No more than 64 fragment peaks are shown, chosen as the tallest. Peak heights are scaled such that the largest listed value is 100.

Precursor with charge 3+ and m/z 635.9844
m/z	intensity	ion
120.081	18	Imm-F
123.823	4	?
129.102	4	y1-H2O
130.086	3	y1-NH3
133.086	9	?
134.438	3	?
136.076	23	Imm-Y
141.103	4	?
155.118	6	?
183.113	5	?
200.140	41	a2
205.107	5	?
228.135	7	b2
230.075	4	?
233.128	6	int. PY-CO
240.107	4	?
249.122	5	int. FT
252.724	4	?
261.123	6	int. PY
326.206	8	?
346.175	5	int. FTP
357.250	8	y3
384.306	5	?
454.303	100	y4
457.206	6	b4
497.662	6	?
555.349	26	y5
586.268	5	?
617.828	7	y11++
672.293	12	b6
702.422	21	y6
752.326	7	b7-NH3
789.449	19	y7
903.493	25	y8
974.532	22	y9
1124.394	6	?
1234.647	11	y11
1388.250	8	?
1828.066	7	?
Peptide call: NIDNNTPYANSFTPPIK (confidence 99%)
Calculated monoisotopic mass: 1904.9268 Da
Explained intensity: 80%
From protein: EGF-like repeat and discoidin I-like domain-containing protein 3 (EDIL3, O43854)
Position in protein: 274-290
Residues the ladder does not order: N1-I2, D3-N4, N5-T6, P7-Y8, P15-K17

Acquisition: The sample was sourced from Homo sapiens. Fragmentation used: HCD.